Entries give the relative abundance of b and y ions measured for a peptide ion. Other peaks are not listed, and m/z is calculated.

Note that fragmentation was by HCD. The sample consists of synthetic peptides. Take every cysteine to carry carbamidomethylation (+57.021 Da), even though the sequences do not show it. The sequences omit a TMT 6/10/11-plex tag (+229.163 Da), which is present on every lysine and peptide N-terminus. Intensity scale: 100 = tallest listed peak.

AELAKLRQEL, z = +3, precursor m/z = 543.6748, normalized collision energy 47
486.3181 Th / 100 (b5(2+))
430.2499 Th / 80 (b2)
543.3340 Th / 56 (b3)
301.2073 Th / 36 (b1)
614.3711 Th / 35 (b4)
542.8602 Th / 24 (b6(2+))
132.1019 Th / 21 (y1)
543.8453 Th / 18 (y7(2+))
658.3882 Th / 14 (y5)
545.3042 Th / 13 (y4)
600.3873 Th / 7 (y8(2+))
1086.6832 Th / 7 (y7)
620.9107 Th / 4 (b7(2+))
664.9086 Th / 4 (y9(2+))

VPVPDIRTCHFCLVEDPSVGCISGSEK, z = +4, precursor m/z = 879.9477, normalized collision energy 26
736.4039 Th / 100 (y5)
1084.5452 Th / 60 (b16(2+))
649.3718 Th / 48 (y4)
1066.5400 Th / 41 (y8)
723.3658 Th / 27 (b16(3+))
890.1010 Th / 26 (b21(3+))
675.3503 Th / 22 (y11(2+))
849.4879 Th / 22 (y6)
927.7957 Th / 20 (b22(3+))
784.7275 Th / 17 (b18(3+))
956.8063 Th / 15 (b23(3+))
962.5104 Th / 15 (b14(2+))
592.3503 Th / 14 (y3)
836.7574 Th / 14 (b20(3+))
1027.0316 Th / 14 (b15(2+))
376.2757 Th / 11 (y1)
1226.1217 Th / 11 (b19(2+))
1009.5186 Th / 10 (y7)
1254.6324 Th / 9 (b20(2+))
329.2386 Th / 8 (b1)
505.3183 Th / 8 (y2)
1176.5875 Th / 8 (b18(2+))
817.7502 Th / 7 (b19(3+))
912.9761 Th / 6 (b13(2+))
685.0236 Th / 5 (b15(3+))
755.7168 Th / 5 (b17(3+))
1349.6932 Th / 5 (y11)
608.9865 Th / 4 (b13(3+))
642.0093 Th / 4 (b14(3+))
776.4188 Th / 4 (b11(2+))
856.4341 Th / 4 (b12(2+))
533.7737 Th / 3 (y8(2+))
732.8637 Th / 3 (y12(2+))
927.4504 Th / 3 (y22(3+))
1004.8242 Th / 3 (b25(3+))
1165.6084 Th / 3 (y9)
1252.6405 Th / 3 (y10)
1334.6478 Th / 3 (b21(2+))
368.7056 Th / 2 (y5(2+))
425.2476 Th / 2 (y6(2+))
571.2919 Th / 2 (b12(3+))
583.3079 Th / 2 (y9(2+))
702.8846 Th / 2 (b10(2+))
975.8135 Th / 2 (b24(3+))
1047.8384 Th / 2 (b26(3+))
525.3598 Th / 1 (b3)
634.3552 Th / 1 (b9(2+))
1464.7202 Th / 1 (y12)

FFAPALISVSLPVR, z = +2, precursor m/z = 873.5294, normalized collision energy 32
1151.7147 Th / 100 (y11)
595.3442 Th / 86 (b3)
524.3070 Th / 61 (b2)
377.2386 Th / 57 (b1)
1369.8202 Th / 44 (y13)
1222.7518 Th / 36 (y12)
876.5181 Th / 20 (b6)
175.1190 Th / 15 (y1)
989.6022 Th / 13 (b7)
371.2401 Th / 12 (y3)
757.4567 Th / 12 (y7)
763.4340 Th / 12 (b5)
870.5407 Th / 10 (y8)
983.6248 Th / 7 (y9)
1262.7346 Th / 7 (b10)
1054.6619 Th / 6 (y10)
1076.6342 Th / 6 (b8)
571.3562 Th / 5 (y5)
484.3242 Th / 4 (y4)
1375.8187 Th / 4 (b11)
1571.9398 Th / 4 (b13)
670.4246 Th / 3 (y6)
1175.7026 Th / 3 (b9)
692.3969 Th / 2 (b4)

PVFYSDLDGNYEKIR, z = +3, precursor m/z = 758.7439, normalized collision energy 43
175.1190 Th / 100 (y1)
426.2914 Th / 95 (b2)
573.3598 Th / 73 (b3)
554.8193 Th / 49 (y7(2+))
938.4821 Th / 34 (b6)
1108.6312 Th / 26 (y7)
736.4232 Th / 25 (b4)
645.4609 Th / 16 (y3)
288.2030 Th / 11 (y2)
823.4551 Th / 8 (b5)
323.2341 Th / 7 (y3(2+))
327.2230 Th / 7 (b1)
668.8748 Th / 7 (y9(2+))
469.2870 Th / 6 (y5(2+))
774.5035 Th / 6 (y4)
1166.5931 Th / 6 (b8)
1336.7422 Th / 6 (y9)
1223.6582 Th / 5 (y8)

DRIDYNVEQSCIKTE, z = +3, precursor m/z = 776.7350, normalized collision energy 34
365.2083 Th / 100 (b4(2+))
503.7614 Th / 70 (b6(2+))
617.8169 Th / 61 (b8(2+))
606.3660 Th / 56 (y3)
966.5128 Th / 34 (y6)
681.8462 Th / 31 (b9(2+))
553.2956 Th / 25 (b7(2+))
719.4501 Th / 24 (y4)
879.4807 Th / 22 (y5)
1006.5155 Th / 21 (b6)
729.4092 Th / 19 (b4)
1094.5713 Th / 15 (y7)
345.1971 Th / 14 (b1)
251.1528 Th / 11 (b2(2+))
725.3622 Th / 11 (b10(2+))
1234.6266 Th / 11 (b8)
805.3775 Th / 8 (b11(2+))
1223.6139 Th / 8 (y8)
446.7399 Th / 7 (b5(2+))
1105.5840 Th / 7 (b7)
249.1081 Th / 6 (y2)
501.2982 Th / 4 (b2)
861.9196 Th / 3 (b12(2+))
892.4726 Th / 3 (b5)
992.5040 Th / 3 (y14(2+))
1362.6851 Th / 3 (b9)
148.0604 Th / 2 (y1)
614.3823 Th / 2 (b3)
1599.7886 Th / 2 (y11)
307.6948 Th / 1 (b3(2+))